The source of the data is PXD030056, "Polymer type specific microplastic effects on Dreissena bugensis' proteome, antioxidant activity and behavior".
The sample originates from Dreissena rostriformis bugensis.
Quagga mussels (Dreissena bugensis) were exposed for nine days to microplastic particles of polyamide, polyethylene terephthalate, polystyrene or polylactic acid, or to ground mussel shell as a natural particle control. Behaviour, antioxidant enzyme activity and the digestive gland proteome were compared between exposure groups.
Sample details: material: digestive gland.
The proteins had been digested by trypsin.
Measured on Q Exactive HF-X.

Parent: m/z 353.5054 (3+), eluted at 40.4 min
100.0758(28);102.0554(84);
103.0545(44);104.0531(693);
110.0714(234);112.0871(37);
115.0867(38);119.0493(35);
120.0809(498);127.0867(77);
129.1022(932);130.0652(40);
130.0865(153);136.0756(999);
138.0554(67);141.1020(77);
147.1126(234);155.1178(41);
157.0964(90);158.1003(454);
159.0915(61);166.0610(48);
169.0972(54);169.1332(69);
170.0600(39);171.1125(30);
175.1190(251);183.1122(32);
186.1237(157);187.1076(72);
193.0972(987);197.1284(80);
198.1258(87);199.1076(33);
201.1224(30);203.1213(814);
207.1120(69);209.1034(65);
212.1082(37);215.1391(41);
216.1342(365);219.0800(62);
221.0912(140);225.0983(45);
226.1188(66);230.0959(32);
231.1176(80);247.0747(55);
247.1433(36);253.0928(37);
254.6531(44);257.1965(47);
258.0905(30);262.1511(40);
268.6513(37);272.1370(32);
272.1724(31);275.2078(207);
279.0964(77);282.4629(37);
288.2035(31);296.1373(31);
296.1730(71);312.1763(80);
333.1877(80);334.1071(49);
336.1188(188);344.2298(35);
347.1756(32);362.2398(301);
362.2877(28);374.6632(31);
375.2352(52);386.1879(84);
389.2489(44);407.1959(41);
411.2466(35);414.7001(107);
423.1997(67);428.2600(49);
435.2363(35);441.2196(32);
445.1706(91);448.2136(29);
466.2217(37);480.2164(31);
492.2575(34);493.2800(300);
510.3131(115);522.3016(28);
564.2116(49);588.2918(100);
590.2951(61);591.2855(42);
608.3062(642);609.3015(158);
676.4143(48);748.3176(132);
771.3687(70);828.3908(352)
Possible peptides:
- MVGYDMSKK | confident, 99%
Modifications: none
Elemental formula: C45H75N11O14S2
Calculated mass: 1057.4936 Da
Mass error: +0.7 ppm
Protein: Sterol carrier protein 2 (DPMN_105058, A0A9D4HAW7)
Protein positions: 265-273
Measured neutral mass: 1057.494 Da
Residues the ladder does not order: M1-V2
Marked peaks:
104.0531: imm. M
129.1022: y1-H2O
130.0865: y1-NH3
136.0756: imm. Y
147.1126: y1
203.1213: a2
231.1176: b2
247.1433: y4^2
257.1965: y2-H2O
275.2078: y2
334.1071: internal DMS
336.1188: internal GYD
344.2298: y3-H2O
347.1756: internal MSK
362.2398: y3
386.1879: y6^2
414.7001: y7^2
493.2800: y4
590.2951: y5-H2O
591.2855: y5-NH3
608.3062: y5
771.3687: y6
828.3908: y7